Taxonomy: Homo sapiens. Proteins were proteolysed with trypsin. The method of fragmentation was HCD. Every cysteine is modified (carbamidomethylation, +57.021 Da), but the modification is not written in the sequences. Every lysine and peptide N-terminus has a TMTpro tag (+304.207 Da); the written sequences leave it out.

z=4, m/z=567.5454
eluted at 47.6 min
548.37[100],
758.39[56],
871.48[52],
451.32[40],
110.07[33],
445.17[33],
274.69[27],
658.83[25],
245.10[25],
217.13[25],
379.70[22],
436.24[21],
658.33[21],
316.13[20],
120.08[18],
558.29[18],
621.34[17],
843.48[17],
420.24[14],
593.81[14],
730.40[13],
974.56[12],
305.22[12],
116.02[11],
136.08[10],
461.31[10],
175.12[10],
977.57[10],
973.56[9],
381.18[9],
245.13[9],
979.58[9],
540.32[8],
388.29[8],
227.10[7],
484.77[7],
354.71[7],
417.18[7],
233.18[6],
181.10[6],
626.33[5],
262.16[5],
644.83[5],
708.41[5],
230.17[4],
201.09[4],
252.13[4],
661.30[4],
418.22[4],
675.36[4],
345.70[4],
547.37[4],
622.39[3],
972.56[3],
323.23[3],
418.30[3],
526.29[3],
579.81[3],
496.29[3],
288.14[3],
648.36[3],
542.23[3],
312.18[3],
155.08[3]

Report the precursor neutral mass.
By the relation M = (m/z − 1.00728) × 4, M is 2266.152 Da.

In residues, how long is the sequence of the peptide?
14 residues.

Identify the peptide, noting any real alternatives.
{"GVCHIPM(+15.99)AEPFCPK": "confident, 99%"}

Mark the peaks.
m/z 110.07: imm. H
m/z 120.08: imm. F
m/z 201.09: int(AE)
m/z 217.13: int(PF-28)
m/z 227.10: int(EP)
m/z 245.10: int(PM(+15.99))
m/z 245.13: int(PF)
m/z 274.69: y(2)^2
m/z 305.22: intact tag
m/z 316.13: int(PM(+15.99)A)
m/z 354.71: y(3)^2
m/z 379.70: b(4)^2
m/z 436.24: b(5)^2
m/z 445.17: int(PM(+15.99)AE)
m/z 451.32: y(1)
m/z 461.31: b(2)
m/z 484.77: b(6)^2
m/z 542.23: int(PM(+15.99)AEP)
m/z 548.37: y(2)
m/z 558.29: b(7)^2
m/z 593.81: b(8)^2
m/z 621.34: b(3)
m/z 658.33: b(9)^2
m/z 658.83: b(9)^2 13C
m/z 708.41: y(3)
m/z 730.40: a(4)
m/z 758.39: b(4)
m/z 843.48: a(5)
m/z 871.48: b(5)